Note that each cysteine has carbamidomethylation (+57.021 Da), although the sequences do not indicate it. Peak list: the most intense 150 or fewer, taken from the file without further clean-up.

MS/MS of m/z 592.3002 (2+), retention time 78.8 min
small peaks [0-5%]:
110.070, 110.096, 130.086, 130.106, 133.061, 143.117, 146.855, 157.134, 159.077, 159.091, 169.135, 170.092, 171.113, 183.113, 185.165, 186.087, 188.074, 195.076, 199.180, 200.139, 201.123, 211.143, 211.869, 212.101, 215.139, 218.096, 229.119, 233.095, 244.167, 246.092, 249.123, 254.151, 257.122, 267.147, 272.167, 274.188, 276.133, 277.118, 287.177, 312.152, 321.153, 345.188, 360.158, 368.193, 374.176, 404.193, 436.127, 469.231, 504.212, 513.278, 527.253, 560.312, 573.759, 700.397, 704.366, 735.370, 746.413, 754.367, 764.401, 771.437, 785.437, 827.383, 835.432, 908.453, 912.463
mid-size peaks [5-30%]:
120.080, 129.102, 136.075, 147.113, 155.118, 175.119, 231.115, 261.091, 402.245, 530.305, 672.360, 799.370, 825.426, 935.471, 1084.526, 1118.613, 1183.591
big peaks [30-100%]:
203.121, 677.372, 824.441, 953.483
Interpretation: VMEFFQQVR - 99%
Modifications: none | Elemental formula: C54H82N14O14S | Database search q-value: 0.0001 | Precursor neutral mass: 1182.586 Da | Order not shown by the fragments: none
Labelled peaks: immonium F 120.08, y1 175.12, a2 203.12, b2 231.12, int ME-CO 233.10, int EF-CO 249.12, int QQ 257.12, int ME 261.09, y2 274.19, int FQ 276.13, int EF 277.12, b3 360.16, y3 402.25, int FQQ 404.19, y4-NH3 513.28, y4 530.31, y5 677.37, y6 824.44, y7-H2O 935.47, y7 953.48, y8 1084.53, parent 1183.59

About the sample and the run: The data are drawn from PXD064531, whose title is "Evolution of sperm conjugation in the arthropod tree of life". Experimental condition: organism: Cuerna striata; material: spermatostyles (pooled from several males); extract: SDS-PAGE gel slice, in-gel tryptic digest; fraction: gel slice 3. Digestion enzyme: trypsin. MS used: Orbitrap Fusion Lumos.